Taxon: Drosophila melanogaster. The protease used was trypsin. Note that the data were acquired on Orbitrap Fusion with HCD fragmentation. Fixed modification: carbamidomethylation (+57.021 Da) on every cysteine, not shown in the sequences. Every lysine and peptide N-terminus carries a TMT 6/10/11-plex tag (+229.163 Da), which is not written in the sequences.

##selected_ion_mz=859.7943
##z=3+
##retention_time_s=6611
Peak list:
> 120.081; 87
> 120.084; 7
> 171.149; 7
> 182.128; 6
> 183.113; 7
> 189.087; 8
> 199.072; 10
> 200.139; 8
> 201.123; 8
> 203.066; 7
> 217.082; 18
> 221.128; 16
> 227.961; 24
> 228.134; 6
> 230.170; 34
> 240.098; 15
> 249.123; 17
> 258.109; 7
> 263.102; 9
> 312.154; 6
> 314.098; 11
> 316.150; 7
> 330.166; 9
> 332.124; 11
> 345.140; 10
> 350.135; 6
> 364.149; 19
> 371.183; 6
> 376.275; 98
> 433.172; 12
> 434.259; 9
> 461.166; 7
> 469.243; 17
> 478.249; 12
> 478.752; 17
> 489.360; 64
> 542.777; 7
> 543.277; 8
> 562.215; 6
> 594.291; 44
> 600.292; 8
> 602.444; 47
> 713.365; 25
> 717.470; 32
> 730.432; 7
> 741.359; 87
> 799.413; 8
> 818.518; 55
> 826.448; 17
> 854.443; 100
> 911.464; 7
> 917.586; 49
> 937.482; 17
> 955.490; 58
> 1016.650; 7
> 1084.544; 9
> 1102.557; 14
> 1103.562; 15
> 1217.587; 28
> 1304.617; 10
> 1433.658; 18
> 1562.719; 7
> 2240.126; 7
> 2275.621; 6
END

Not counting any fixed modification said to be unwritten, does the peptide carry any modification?
No, none to report.

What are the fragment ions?
120.081: immonium F, 183.113: int. VT-H2O, 189.087: int. SE-CO, 199.072: int. SE-H2O, 200.139: int. QV-CO, 201.123: int. VT, 203.066: int. DS, 217.082: int. SE, 221.128: int. TF-CO, 228.134: int. QV, 230.170: tag ion, 240.098: int. EQ-H2O, 249.123: int. TF, 258.109: int. EQ, 263.102: int. FD, 312.154: int. TDL-H2O, 316.150: int. VTD, 330.166: int. TDL, 332.124: int. FDS-H2O, 345.140: int. SEQ, 350.135: int. FDS, 364.149: int. TFD, 376.275: y1, 434.259: b2, 489.360: y2, 594.291: b3, 602.444: y3, 713.365: a4, 717.470: y4, 741.359: b4, 818.518: y5, 826.448: a5, 854.443: b5, 917.586: y6, 937.482: b6-H2O, 955.490: b6, 1016.650: y7, 1084.544: b7-H2O, 1102.557: b7, 1103.562: b7 iso1, 1217.587: b8, 1304.617: b9, 1433.658: b10

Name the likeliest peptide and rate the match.
GFCFITFDSEQVVTDLLK - 99%

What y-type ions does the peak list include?
y1, y2, y3, y4, y5, y6 and y7.

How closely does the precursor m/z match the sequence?
The expected m/z is 859.7940, making the error +0.3 ppm.